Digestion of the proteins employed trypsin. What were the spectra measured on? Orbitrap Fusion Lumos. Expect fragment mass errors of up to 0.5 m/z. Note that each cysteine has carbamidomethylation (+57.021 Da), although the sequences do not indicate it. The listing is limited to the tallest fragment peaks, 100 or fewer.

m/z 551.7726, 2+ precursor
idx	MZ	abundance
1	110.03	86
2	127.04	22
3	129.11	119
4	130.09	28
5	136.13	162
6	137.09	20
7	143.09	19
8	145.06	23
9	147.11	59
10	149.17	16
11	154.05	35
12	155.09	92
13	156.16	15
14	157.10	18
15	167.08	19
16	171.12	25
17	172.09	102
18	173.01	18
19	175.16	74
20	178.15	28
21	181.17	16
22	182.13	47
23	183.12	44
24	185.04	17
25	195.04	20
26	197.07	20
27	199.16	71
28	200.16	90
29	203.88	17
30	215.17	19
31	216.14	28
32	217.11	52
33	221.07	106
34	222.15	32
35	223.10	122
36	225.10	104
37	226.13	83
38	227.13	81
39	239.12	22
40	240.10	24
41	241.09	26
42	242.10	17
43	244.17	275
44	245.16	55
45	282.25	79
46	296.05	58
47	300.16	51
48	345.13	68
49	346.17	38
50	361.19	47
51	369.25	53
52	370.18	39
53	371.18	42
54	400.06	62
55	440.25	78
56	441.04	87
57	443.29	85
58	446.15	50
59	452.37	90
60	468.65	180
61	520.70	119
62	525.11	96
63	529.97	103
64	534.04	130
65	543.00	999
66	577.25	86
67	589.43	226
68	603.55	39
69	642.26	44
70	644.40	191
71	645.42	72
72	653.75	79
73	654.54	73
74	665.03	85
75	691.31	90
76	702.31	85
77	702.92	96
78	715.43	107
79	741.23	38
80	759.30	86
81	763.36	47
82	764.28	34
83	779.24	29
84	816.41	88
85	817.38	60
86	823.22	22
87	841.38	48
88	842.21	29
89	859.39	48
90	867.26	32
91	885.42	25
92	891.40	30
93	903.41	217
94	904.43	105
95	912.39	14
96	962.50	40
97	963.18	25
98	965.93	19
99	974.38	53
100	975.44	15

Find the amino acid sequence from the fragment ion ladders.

The precursor ion at m/z 551.7726 carries charge 2+, so its neutral mass is 1101.531 Da.

We read the y series from the C-terminus, starting from water plus a proton (19.018):
y1 147.11: +128.09 = K/Q
y2 244.17: +97.06 = P
y3 345.13: +100.96 = T
y 644.40: +299.27 = a gap that could be L/I + W
y 759.30: +114.90 = D
y 816.41: +57.11 = G
y 903.41: +87.00 = S
y 974.38: +70.97 = A
Last y ion to whole peptide (MH+): 128.16 = K/Q

We read the b series from the N-terminus, starting from a proton (1.007):
b2 200.16: +199.15 = a gap that could be A + K/Q
b 859.39: +659.23 = an open gap
From the last b ion to the whole peptide (MH+, less water): 225.14 = a gap that could be K/Q + P

The steps fix (K/Q)ASGD[gap 299.27]TP(K/Q), where a mass stands for residues that they leave open.

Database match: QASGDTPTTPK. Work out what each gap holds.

- TPT: calculated 299.148, observed 299.27
The peptide's calculated mass is 1101.530 Da.

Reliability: secure, 99%
Marked peaks: [(129.11, "y1-H2O"), (147.11, "y1"), (172.09, "a2"), (182.13, "b2-H2O"), (200.16, "b2"), (244.17, "y2"), (345.13, "y3"), (452.37, "y9 2+"), (543.00, "precursor-H2O 2+"), (644.40, "y6"), (645.42, "y6 M+1"), (759.30, "y7"), (816.41, "y8"), (817.38, "y8 M+1"), (841.38, "b9-H2O"), (842.21, "b9-H2O M+1"), (859.39, "b9"), (885.42, "y9-H2O"), (903.41, "y9"), (904.43, "y9 M+1"), (974.38, "y10"), (975.44, "y10 M+1")]